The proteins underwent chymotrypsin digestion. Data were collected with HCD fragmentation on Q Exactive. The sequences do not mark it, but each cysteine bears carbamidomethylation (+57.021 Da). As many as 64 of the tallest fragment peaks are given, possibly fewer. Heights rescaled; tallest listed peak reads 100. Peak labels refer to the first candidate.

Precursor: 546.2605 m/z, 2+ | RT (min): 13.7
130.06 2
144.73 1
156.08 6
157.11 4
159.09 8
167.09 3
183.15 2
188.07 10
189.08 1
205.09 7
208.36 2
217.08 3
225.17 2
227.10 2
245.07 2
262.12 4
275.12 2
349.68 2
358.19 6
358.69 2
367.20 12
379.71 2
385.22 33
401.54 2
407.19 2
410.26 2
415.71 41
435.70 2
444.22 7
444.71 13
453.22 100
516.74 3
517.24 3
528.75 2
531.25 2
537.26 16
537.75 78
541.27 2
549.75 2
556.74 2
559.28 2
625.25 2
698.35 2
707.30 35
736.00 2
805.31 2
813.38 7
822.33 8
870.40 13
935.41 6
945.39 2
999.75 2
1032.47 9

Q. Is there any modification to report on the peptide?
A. The answer is no.

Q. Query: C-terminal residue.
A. Tryptophan, W.

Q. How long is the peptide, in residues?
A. Its length is 9 residues.

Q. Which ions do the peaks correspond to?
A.
y1 205.09
y2 262.12
y6 707.30
y7 822.33
y8 935.41
b3 385.22
b5 559.28
b6^2 358.19
b7^2 415.71
b8^2 444.22
y7-NH3 805.31
b5-H2O 541.27
b6-NH3 698.35
b6-NH3^2 349.68
b7-NH3 813.38
b7-NH3^2 407.19
b8-NH3 870.40
b8-NH3^2 435.70
precursor-H2O^2 537.26
precursor-NH3^2 537.75
immonium W 159.09

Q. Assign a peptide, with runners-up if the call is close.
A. RLDSSRDGW
Reliability: secure

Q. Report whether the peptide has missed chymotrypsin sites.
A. The count is 1, after L2.